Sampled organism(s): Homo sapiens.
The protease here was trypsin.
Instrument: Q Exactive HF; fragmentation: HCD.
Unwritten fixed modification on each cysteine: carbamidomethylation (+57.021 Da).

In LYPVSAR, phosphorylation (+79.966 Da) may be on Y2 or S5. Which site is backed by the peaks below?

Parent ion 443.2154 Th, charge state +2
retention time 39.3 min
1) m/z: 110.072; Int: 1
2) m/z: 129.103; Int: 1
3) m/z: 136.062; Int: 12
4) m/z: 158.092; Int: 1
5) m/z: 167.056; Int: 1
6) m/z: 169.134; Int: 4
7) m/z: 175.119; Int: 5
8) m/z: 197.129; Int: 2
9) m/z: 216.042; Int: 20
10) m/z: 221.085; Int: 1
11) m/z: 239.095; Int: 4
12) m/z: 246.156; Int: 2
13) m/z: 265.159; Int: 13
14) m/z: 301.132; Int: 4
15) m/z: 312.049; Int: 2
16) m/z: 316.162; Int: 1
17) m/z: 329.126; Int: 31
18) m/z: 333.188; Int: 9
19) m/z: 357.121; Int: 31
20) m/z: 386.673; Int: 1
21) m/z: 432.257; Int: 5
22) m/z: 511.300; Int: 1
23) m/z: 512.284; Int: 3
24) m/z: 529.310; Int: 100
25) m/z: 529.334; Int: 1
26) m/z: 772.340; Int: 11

Position of the modification: Y2. Written out: LY[Phospho]PVSAR. Putting the modification on Y2 matches y5^2+ at 265.159, b2 at 357.121 and y5 at 529.310; putting it on S5 does not.

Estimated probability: 0.99
Annotation:
mz,ion
529.310,y5
357.121,b2
329.126,a2
216.042,immonium Y(ph)
265.159,y5^2+
772.340,y6
333.188,y3
432.257,y4
175.119,y1
169.134,internal PV-CO
512.284,y5-NH3
197.129,internal PV
246.156,y2
316.162,y3-NH3
386.673,y6^2+
511.300,y5-H2O
158.092,y1-NH3